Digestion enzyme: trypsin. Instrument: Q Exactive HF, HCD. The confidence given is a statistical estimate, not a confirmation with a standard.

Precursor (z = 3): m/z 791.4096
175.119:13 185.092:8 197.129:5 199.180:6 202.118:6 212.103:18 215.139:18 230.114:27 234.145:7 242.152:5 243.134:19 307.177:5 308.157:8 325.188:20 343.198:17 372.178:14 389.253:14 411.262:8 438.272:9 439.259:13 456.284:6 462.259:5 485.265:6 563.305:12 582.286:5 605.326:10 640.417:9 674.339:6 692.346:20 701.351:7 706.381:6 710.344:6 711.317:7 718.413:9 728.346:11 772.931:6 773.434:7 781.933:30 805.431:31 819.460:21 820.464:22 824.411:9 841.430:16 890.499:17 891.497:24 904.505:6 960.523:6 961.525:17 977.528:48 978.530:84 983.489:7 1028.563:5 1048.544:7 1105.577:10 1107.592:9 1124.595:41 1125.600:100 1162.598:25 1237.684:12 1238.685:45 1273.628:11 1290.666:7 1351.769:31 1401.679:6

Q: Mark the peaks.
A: 215.14 is a2, 234.15 is y2, 243.13 is b2, 372.18 is b3, 462.26 is y4, 485.27 is b4, 563.31 is y5, 674.34 is y6-18, 692.35 is y6, 701.35 is y14-17^2, 710.34 is b6-18, 711.32 is b6-17, 728.35 is b6, 805.43 is y7, 824.41 is b7-17, 841.43 is b7, 904.51 is y8, 961.53 is y9, 1048.54 is y10, 1105.58 is y11, 1162.60 is y12, 1273.63 is y13-17, 1290.67 is y13, 1401.68 is y14-17

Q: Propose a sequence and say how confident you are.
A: IEELENLLQQGGSGVIETDLSK
Confidence: very strong

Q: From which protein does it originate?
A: Thyroid receptor-interacting protein 11 (TRIP11, Q15643), residues 265 to 286.

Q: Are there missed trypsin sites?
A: Missed sites: 0.

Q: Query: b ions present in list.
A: b2, b3, b4, b6 and b7.

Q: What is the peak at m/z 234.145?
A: It is y2 at m/z 234.145: the last 2 residues (SK), charge 1+.